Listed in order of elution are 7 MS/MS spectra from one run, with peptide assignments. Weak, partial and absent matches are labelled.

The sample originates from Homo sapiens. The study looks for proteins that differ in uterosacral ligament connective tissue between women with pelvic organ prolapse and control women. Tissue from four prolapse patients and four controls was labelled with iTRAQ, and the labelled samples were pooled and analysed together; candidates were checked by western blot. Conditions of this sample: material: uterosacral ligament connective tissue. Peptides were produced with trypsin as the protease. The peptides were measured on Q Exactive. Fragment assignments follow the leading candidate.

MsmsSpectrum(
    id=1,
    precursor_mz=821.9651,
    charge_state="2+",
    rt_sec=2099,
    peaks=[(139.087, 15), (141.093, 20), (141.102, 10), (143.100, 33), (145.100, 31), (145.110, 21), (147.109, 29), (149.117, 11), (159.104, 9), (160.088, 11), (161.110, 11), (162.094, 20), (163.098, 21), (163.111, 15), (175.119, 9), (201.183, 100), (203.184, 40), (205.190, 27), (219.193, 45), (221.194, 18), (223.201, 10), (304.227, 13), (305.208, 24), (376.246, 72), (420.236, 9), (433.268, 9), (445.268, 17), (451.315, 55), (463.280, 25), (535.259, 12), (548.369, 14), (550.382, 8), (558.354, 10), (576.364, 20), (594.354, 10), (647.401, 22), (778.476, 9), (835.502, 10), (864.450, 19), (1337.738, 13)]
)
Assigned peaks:
376.246 b1
445.268 b2-H2O
451.315 y1
463.280 b2
548.369 a3
550.382 y2
558.354 b3-H2O
576.364 b3
647.401 b4
778.476 y4
835.502 y5
864.450 b6
ID: [iTRAQ8plex]-ASLAC[Carbamidomethyl]GPMVK[iTRAQ8plex] via the M+1 peak
Confidence: 99%
Backbone bonds with an ion: 8 of 9 | Order not fixed by the main ion series: P7-M8

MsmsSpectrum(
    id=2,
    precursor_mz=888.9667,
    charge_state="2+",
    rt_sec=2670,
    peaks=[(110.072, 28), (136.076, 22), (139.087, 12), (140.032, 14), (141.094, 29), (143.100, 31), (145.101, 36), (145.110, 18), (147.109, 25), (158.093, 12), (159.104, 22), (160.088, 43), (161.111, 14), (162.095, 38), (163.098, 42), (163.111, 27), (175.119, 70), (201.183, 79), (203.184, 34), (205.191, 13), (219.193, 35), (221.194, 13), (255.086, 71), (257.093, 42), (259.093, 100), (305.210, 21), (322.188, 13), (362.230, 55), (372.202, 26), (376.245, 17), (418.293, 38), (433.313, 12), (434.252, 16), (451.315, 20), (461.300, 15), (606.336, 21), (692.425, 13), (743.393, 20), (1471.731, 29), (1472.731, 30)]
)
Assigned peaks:
136.076 immonium Y
158.093 y1-NH3
175.119 y1
305.210 intact tag
362.230 b1
433.313 a2
461.300 b2
ID: [iTRAQ8plex]-GVNTGAVGSYIYDR via the M+1 peak
Confidence: 50%

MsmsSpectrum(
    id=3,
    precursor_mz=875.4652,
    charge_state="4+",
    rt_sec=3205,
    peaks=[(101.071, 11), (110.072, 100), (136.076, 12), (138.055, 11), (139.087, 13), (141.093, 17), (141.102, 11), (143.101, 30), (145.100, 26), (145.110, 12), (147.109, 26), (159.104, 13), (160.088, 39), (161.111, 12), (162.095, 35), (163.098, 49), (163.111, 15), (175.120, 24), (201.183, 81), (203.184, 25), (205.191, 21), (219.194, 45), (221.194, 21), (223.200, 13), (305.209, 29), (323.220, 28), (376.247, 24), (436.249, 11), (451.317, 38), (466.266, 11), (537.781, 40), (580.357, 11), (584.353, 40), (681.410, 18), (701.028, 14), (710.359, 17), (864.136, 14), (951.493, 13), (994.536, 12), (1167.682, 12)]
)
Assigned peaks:
101.071 immonium Q
110.072 immonium H
305.209 intact tag
376.247 b1
451.317 y1
580.357 y2
584.353 b5++
681.410 y3
710.359 b13+++
994.536 y6
1167.682 b5
ID: [iTRAQ8plex]-AIMK[iTRAQ8plex]DPDDHTVC[Carbamidomethyl]HLLFANQTEK[iTRAQ8plex] via the M+3 peak
Confidence: 85%
Backbone bonds with an ion: 7 of 21 | Order not fixed by the main ion series: I2-D5, P6-H13, L14-F16, A17-Q19

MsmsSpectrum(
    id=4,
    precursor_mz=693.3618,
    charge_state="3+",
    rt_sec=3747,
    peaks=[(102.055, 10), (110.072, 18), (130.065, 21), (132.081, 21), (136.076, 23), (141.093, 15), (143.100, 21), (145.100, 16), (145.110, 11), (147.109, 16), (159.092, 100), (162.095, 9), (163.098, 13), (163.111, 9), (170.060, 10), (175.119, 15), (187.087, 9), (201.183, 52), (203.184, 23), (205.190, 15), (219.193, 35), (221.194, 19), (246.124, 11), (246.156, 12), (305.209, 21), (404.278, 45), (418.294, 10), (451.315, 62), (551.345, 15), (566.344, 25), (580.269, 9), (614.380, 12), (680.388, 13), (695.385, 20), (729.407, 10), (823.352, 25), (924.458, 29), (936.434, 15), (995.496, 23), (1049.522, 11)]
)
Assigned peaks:
102.055 immonium E
159.092 immonium W
305.209 intact tag
404.278 b1
451.315 y1
551.345 b2
566.344 y2
680.388 b3
695.385 y3
924.458 b5
995.496 b6
ID: [iTRAQ8plex]-VFEEDALSWEDK[iTRAQ8plex] via the M+2 peak
Confidence: 99%
Backbone bonds with an ion: 8 of 11 | Order not fixed by the main ion series: E4-D5, L7-W9

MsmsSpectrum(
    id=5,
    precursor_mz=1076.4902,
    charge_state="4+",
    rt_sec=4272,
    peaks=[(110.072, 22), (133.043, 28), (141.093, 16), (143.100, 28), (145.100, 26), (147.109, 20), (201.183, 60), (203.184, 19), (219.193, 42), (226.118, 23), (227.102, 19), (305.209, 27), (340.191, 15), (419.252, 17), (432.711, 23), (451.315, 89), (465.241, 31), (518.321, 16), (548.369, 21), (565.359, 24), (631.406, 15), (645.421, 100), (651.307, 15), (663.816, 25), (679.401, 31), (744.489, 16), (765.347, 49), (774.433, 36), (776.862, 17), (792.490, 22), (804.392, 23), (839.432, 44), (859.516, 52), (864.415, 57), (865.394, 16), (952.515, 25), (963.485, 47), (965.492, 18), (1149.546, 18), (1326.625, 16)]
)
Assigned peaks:
110.072 immonium H
133.043 immonium C(cam)
305.209 intact tag
451.315 y1
465.241 b1
565.359 y2
651.307 b3
679.401 y3
765.347 b4
839.432 y4
864.415 b5
952.515 y5
963.485 b6
1149.546 b8
ID: [iTRAQ8plex]-C[Carbamidomethyl]GENVVGEGTGC[Carbamidomethyl]TAMDQVFHVDC[Carbamidomethyl]FTC[Carbamidomethyl]IIC[Carbamidomethyl]NNK[iTRAQ8plex] via the M+2 peak
Confidence: 85%
Backbone bonds with an ion: 11 of 31 | Order not fixed by the main ion series: G2-E3, G7-E8, G9-I27

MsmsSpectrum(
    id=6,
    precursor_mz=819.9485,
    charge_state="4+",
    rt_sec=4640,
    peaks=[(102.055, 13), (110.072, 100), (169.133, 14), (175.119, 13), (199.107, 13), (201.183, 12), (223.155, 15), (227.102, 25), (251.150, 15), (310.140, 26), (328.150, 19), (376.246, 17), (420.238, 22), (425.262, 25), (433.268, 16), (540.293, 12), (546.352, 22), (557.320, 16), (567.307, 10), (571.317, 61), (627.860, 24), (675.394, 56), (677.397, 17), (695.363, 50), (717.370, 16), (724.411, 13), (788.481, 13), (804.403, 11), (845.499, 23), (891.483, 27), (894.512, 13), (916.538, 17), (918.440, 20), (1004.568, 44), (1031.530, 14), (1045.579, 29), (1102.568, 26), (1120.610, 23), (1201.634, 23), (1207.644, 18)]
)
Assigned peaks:
102.055 immonium E
110.072 immonium H
175.119 y1
199.107 int. EP-CO
223.155 int. HI-CO
227.102 int. EP
251.150 int. HI
310.140 int. PET-H2O
328.150 int. PET
376.246 b1
425.262 y3
433.268 b2
540.293 y4
546.352 b3
675.394 b4
724.411 y6
788.481 b5
845.499 b6
894.512 y8
916.538 b7
1045.579 b8
1120.610 y10
1207.644 y11
ID: [iTRAQ8plex]-AGLELGAEPETIVNSGLISPEGLAIDHIR via the M+1 peak
Confidence: 95%
Backbone bonds with an ion: 15 of 28 | Order not fixed by the main ion series: P9-I18, P20-E21, G22-L23, A24-I25, H27-I28

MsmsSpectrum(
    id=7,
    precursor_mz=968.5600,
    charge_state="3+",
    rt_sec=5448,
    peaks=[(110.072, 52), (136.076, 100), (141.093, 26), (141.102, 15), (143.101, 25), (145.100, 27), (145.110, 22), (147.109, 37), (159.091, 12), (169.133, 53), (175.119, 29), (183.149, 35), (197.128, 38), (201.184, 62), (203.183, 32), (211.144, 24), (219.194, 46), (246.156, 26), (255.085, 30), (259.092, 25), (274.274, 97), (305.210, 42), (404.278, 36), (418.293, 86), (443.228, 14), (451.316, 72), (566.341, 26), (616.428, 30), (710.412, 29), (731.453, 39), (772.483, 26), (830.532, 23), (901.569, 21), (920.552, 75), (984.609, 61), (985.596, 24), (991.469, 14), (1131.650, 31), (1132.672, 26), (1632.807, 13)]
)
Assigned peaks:
136.076 immonium Y
305.210 intact tag
404.278 b1
451.316 y1
616.428 b3
710.412 y3
731.453 b4
830.532 b5
901.569 b6
920.552 y5
984.609 b7-H2O
1131.650 b8-H2O
ID: [iTRAQ8plex]-VLVDVATFPVYTMGAIPIVC[Carbamidomethyl]K[iTRAQ8plex] via the M+2 peak
Confidence: 90%
Backbone bonds with an ion: 8 of 20 | Order not fixed by the main ion series: L2-V3, T7-I16, P17-I18, V19-C20